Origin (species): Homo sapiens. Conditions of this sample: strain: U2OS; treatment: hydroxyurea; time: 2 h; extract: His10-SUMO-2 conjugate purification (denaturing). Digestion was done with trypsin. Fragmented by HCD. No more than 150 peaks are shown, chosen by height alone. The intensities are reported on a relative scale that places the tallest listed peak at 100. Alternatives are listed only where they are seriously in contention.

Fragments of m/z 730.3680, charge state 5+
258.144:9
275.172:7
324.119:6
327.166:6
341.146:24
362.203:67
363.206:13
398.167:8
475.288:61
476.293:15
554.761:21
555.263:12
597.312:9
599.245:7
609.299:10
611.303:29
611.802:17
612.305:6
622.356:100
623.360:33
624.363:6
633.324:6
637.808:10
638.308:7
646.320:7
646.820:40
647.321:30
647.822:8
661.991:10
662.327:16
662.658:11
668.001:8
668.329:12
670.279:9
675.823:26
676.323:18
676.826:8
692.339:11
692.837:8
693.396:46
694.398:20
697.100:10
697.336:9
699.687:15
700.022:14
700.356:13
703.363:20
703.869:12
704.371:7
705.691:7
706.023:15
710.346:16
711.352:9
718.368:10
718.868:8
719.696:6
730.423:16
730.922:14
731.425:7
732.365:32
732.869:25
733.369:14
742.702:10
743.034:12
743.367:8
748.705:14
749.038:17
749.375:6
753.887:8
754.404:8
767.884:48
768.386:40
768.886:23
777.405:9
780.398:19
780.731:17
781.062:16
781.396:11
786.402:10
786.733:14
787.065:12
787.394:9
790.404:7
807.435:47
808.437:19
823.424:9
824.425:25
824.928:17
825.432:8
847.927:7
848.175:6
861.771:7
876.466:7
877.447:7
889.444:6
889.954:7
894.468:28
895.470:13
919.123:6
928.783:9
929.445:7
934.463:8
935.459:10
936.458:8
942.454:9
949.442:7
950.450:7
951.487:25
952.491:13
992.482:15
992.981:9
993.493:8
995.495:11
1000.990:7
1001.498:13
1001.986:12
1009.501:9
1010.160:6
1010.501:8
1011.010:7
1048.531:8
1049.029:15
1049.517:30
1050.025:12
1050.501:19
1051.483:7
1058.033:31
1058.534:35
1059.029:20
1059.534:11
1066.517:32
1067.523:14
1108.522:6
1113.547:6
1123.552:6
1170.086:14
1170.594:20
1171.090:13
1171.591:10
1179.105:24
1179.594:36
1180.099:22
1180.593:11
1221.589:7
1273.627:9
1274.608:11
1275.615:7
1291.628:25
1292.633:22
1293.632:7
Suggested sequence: LEPTQGHRTSENLALTGVDHSLPQDGSNAFISQK, probability 98%
Modifications: none
Theoretical neutral mass: 3646.7976 Da
Precursor error: +1.7 ppm
Backbone bonds with an ion: 16 of 33
Neutral mass: 3646.804 Da
Annotation: y2-NH3 = 258.14, y2 = 275.17, internal PTQ = 327.17, internal PQD = 341.15, y3 = 362.20, y3 isotope = 363.21, internal PQDG = 398.17, y4 = 475.29, y4 isotope = 476.29, internal PQDGSN = 599.25, y5 = 622.36, y5 isotope = 623.36, y5 2nd isotope = 624.36, y12-NH3^2+ = 637.81, y12-NH3^2+ isotope = 638.31, y12^2+ = 646.32, b12^2+ = 675.82, b12^2+ isotope = 676.32, b12^2+ 2nd isotope = 676.83, y6 = 693.40, y6 isotope = 694.40, b20^3+ = 719.70, b13^2+ = 732.37, b13^2+ isotope = 732.87, b13^2+ 2nd isotope = 733.37, b21^3+ = 748.71, b21^3+ isotope = 749.04, b21^3+ 2nd isotope = 749.38, b14^2+ = 767.88, b14^2+ isotope = 768.39, b14^2+ 2nd isotope = 768.89, b22^3+ = 786.40, b22^3+ isotope = 786.73, b22^3+ 2nd isotope = 787.07, b22^3+ 3rd isotope = 787.39, y7-NH3 = 790.40, y7 = 807.44, y7 isotope = 808.44, b15^2+ = 824.43, b15^2+ isotope = 824.93, b15^2+ 2nd isotope = 825.43, y8-H2O = 876.47, y8-NH3 = 877.45, y8 = 894.47, y8 isotope = 895.47, y9-NH3 = 934.46, y9-NH3 isotope = 935.46, y9-NH3 2nd isotope = 936.46, y9 = 951.49, y9 isotope = 952.49, y19-NH3^2+ = 992.48, y19-NH3^2+ isotope = 992.98, y19^2+ = 1000.99, b19-H2O^2+ = 1001.50, b19-NH3^2+ = 1001.99, b29^3+ = 1009.50, y20-H2O^2+ = 1048.53, y20-NH3^2+ = 1049.03, y10 = 1066.52, y10 isotope = 1067.52, b21-H2O^2+ = 1113.55, b22-H2O^2+ = 1170.09, b22-H2O^2+ isotope = 1170.59, b22-H2O^2+ 2nd isotope = 1171.09, b22-H2O^2+ 3rd isotope = 1171.59, b22^2+ = 1179.11, y12-H2O = 1273.63, y12-NH3 = 1274.61, y12-NH3 isotope = 1275.62, y12 = 1291.63, y12 isotope = 1292.63, y12 2nd isotope = 1293.63